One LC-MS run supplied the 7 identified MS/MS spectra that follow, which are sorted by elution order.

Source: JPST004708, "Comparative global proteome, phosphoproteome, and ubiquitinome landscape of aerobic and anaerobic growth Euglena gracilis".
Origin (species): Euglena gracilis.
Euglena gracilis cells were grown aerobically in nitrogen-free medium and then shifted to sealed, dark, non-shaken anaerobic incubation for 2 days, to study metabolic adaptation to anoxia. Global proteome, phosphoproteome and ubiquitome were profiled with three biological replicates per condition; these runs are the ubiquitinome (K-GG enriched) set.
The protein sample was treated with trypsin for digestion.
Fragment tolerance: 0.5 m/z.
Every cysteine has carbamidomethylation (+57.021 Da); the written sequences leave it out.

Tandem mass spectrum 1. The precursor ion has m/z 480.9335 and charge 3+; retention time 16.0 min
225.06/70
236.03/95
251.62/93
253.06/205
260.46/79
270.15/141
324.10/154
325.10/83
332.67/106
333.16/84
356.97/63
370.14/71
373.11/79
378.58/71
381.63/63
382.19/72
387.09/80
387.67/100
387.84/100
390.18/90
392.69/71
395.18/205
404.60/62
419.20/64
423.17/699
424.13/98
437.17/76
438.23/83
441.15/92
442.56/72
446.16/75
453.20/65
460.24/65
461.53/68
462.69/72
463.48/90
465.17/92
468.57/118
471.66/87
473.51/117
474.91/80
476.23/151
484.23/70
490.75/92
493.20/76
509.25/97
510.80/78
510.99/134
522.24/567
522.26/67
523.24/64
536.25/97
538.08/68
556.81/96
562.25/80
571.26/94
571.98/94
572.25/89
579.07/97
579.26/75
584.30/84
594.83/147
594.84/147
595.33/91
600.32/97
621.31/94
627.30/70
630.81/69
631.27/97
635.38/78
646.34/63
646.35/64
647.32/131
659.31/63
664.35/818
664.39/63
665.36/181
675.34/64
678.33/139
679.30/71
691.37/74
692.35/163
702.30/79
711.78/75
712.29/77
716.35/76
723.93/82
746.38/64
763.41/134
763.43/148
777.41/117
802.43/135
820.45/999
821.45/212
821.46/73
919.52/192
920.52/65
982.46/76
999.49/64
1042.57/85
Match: DHAVVVGVYRPTK (prob. 0.99)
Calculated monoisotopic mass: 1439.7885 Da | Precursor error: -6.8 ppm | Precursor neutral mass: 1439.779 Da | Order not shown by the fragments: D1-H2, Y9-K13
Fragment annotation: 225.06 = a2; 253.06 = b2; 324.10 = b3; 332.67 = y5^2; 382.19 = y6^2; 395.18 = a4; 423.17 = b4; 424.13 = b4+i; 460.24 = y8^2; 484.23 = y4-NH3; 522.24 = b5; 594.84 = y11^2; 621.31 = b6; 646.35 = y5-H2O; 647.32 = y5-NH3; 664.35 = y5; 678.33 = b7; 679.30 = b7+i; 763.43 = y6; 777.41 = b8; 820.45 = y7; 821.45 = y7+i; 919.52 = y8; 920.52 = y8+i

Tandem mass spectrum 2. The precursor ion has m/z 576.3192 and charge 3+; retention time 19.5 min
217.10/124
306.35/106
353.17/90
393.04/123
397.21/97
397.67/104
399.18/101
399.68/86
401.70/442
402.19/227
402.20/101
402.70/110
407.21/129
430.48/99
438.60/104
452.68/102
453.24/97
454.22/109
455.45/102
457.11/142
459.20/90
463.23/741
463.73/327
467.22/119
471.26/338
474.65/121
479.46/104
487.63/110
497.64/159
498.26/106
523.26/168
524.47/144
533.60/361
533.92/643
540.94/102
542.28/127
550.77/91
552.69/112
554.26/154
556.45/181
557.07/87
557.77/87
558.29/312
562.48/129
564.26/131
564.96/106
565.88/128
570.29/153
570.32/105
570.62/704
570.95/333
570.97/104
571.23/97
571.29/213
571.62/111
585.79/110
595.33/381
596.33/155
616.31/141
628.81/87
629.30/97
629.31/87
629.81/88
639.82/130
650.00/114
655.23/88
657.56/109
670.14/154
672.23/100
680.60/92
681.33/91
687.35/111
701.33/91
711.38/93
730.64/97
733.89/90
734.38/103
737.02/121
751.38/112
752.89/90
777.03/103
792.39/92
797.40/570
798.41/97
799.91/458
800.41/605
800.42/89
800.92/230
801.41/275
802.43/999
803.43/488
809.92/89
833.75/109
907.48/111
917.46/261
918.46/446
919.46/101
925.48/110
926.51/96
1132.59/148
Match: KPAAGAVSKDPFSPLNK (prob. 0.99)
Calculated monoisotopic mass: 1725.9414 Da | Precursor error: -3.2 ppm | Precursor neutral mass: 1725.936 Da | Order not shown by the fragments: G5-A6, P11-F12, P14-L15, N16-K17
Fragment annotation: 401.70 = y7^2; 407.21 = b5-H2O; 453.24 = y4-H2O; 459.20 = y8^2; 463.23 = b10^2; 471.26 = y4; 523.26 = y9^2; 533.92 = y16^3; 558.29 = y5; 570.62 = prec-H2O^3; 595.33 = b7; 596.33 = b7+i; 616.31 = y11^2; 628.81 = b13^2; 680.60 = y13^2; 687.35 = y6-H2O; 733.89 = b15^2; 751.38 = y15^2; 800.41 = y16^2; 802.43 = y7; 803.43 = y7+i; 917.46 = y8; 925.48 = b10; 1132.59 = y10

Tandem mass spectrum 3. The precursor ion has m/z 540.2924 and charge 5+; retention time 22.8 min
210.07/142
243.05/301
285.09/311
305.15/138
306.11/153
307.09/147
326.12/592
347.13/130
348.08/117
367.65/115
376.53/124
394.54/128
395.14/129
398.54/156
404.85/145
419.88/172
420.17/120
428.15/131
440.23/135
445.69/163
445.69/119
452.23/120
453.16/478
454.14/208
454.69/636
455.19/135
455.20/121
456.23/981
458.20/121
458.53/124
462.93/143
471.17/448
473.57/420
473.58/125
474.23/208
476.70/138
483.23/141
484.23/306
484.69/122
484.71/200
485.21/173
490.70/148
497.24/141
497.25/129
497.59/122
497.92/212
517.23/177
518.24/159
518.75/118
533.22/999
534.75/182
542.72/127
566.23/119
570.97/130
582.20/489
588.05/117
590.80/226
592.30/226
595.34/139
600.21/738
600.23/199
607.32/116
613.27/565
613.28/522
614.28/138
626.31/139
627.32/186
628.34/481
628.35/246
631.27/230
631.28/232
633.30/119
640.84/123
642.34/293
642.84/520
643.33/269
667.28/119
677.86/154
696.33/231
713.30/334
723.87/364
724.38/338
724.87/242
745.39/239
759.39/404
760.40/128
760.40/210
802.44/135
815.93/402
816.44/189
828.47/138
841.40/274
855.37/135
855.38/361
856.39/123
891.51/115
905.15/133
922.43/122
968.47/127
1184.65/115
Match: VADRSRLAKASGAYAIVISHNPDTGK (prob. 0.90)
Calculated monoisotopic mass: 2696.4358 Da | Precursor error: -3.8 ppm | Precursor neutral mass: 2696.426 Da | Order not shown by the fragments: V1-A13, I16-V17, S19-H20, T24-K26
Fragment annotation: 305.15 = y3; 420.17 = y4; 517.23 = y5; 631.28 = y6; 642.84 = b13^2; 724.38 = b14^2; 759.39 = b15^2; 855.38 = y8; 856.39 = y8+i; 968.47 = y9

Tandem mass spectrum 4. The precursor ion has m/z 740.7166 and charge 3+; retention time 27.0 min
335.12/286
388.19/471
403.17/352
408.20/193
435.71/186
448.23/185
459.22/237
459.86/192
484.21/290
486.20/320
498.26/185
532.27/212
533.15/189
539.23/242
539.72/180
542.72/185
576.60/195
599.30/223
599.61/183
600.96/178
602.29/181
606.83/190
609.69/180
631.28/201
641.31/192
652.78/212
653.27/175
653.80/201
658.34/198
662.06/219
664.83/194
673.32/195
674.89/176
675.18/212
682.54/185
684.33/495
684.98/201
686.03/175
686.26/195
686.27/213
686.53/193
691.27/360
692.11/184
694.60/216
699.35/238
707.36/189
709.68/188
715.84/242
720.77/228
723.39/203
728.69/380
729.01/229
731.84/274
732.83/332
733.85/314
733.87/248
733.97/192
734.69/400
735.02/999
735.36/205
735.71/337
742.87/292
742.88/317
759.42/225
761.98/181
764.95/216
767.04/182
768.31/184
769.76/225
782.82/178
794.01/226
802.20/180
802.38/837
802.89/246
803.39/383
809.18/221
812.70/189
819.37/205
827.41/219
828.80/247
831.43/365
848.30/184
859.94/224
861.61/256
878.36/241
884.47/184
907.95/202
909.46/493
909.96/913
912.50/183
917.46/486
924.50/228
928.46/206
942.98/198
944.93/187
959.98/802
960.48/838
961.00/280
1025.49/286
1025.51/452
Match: GLMTTIHAYTATQKTVDGPSK (prob. 0.99)
Calculated monoisotopic mass: 2219.1256 Da | Precursor error: +1.1 ppm | Precursor neutral mass: 2219.128 Da | Order not shown by the fragments: G1-L2, T5-I6, H7-Q13, V16-D17, G18-K21
Fragment annotation: 388.19 = y4; 403.17 = b4; 602.29 = y6; 684.33 = y19^3; 735.02 = prec-H2O^3; 759.42 = b14^2; 802.38 = y15^2; 831.43 = y8; 909.96 = y17^2; 917.46 = b17^2; 959.98 = y18^2; 1025.51 = y19^2

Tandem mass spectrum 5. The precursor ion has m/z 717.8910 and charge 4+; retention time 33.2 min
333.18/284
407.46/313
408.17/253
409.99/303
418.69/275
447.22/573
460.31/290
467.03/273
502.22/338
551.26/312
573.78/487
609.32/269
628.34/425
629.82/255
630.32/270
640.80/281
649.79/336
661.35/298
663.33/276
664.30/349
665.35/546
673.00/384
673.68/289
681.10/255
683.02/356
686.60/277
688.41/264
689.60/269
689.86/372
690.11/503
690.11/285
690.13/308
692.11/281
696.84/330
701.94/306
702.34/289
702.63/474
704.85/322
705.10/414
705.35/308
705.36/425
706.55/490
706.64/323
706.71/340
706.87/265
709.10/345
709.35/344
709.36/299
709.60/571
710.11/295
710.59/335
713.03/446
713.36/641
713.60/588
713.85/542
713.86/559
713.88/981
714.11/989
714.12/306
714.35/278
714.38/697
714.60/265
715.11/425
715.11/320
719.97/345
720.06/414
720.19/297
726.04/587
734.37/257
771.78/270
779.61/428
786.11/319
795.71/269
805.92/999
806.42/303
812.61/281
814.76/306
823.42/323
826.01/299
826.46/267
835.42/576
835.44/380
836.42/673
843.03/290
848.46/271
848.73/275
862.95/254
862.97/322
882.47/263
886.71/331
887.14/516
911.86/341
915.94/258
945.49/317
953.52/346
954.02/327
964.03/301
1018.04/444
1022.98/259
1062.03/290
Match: NPNTIKNYSILLRYQSKTGVMNVSK (prob. 0.99)
Calculated monoisotopic mass: 2867.5327 Da | Precursor error: +0.7 ppm | Precursor neutral mass: 2867.535 Da | Order not shown by the fragments: N1-N3, T4-Y8, S9-I10, R13-S16, G19-M21, V23-K25
Fragment annotation: 333.18 = y3; 447.22 = y4; 629.82 = b11^2; 686.60 = b12^2; 713.60 = prec-H2O^4; 734.37 = y7; 805.92 = y14^2; 835.42 = y8; 848.73 = y22^3; 862.95 = y15^2; 945.49 = b8; 953.52 = b16^2

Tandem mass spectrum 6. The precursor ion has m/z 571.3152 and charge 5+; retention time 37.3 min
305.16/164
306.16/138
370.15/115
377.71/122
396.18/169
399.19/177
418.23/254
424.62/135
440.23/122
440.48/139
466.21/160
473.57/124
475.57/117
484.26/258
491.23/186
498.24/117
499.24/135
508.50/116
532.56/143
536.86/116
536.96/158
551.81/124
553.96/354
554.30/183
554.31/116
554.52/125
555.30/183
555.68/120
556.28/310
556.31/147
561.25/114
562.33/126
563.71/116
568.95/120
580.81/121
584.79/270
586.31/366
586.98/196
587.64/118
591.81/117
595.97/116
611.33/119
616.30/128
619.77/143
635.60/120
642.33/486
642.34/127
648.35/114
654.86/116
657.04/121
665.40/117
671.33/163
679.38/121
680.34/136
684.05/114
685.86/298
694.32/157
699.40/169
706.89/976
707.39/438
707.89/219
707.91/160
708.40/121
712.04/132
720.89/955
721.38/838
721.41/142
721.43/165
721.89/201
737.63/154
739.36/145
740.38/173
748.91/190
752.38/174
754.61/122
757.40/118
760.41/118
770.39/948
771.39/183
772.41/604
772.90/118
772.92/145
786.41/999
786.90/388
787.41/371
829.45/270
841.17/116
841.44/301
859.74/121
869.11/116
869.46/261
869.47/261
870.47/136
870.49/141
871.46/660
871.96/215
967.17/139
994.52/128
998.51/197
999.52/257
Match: LREIKNGRLAMSAMLGLEVQSHITGK (prob. 0.99)
Calculated monoisotopic mass: 2851.5524 Da | Precursor error: -4.5 ppm | Precursor neutral mass: 2851.540 Da | Order not shown by the fragments: L1-E3, I4-A13, L15-G16, T24-K26
Fragment annotation: 305.16 = y3; 399.19 = b3; 418.23 = y4; 484.26 = b8^2 or a4; 555.30 = y5; 556.28 = y10^2; 642.33 = y6; 706.89 = y13^2; 720.89 = b13^2; 752.38 = y7-H2O; 770.39 = y7; 771.39 = y7+i; 786.90 = b14^2; 869.47 = y8; 870.47 = y8+i; 871.46 = b16^2; 998.51 = y9

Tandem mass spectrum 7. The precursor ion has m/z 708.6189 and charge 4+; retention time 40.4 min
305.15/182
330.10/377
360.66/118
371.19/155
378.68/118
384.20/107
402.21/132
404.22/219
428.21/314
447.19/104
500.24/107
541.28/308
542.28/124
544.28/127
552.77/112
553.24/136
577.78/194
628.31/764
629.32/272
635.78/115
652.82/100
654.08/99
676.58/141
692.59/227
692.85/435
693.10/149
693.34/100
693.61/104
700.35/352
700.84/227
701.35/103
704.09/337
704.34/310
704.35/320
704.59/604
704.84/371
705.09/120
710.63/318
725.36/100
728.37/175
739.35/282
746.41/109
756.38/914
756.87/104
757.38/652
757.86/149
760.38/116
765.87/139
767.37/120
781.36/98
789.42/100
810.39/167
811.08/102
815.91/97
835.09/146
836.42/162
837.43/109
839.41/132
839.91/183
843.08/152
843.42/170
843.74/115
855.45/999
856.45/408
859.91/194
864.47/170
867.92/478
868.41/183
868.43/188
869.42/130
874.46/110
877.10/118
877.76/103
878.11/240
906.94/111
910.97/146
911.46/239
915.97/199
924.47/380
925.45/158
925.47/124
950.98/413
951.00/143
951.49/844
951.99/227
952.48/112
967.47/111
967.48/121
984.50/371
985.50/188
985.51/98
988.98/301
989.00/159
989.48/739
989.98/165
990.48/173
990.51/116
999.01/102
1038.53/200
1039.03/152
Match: EAEIKNGRLAM[+15.9949]IGMFGLEVQSHVTGK (prob. 0.85); or EAEIKNGRLAMIGM[+15.9949]FGLEVQSHVTGK (prob. 0.15)
The site of the modification is ambiguous.
Calculated monoisotopic mass: 2830.4470 Da | Precursor error: -0.2 ppm | Precursor neutral mass: 2830.446 Da | Order not shown by the fragments: E1-E3, I4-L9, A10-G13, T24-K26
Fragment annotation for the leading candidate: 305.15 = y3; 330.10 = b3; 404.22 = y4; 428.21 = y8^2; 541.28 = y5; 542.28 = y5+i; 553.24 = b5-H2O; 628.31 = y6; 629.32 = y6+i; 692.85 = b19^3; 700.35 = b13^2; 704.09 = prec-H2O^4; 725.36 = b7-NH3; 739.35 = y7-NH3; 756.38 = y7; 765.87 = b14^2; 839.41 = b15^2; 855.45 = y8; 856.45 = y8+i; 867.92 = b16^2; 910.97 = y17^2; 924.47 = b17^2; 967.47 = y18^2 or y9-NH3; 984.50 = y9; 985.50 = y9+i; 989.48 = b18^2; 1038.53 = b19^2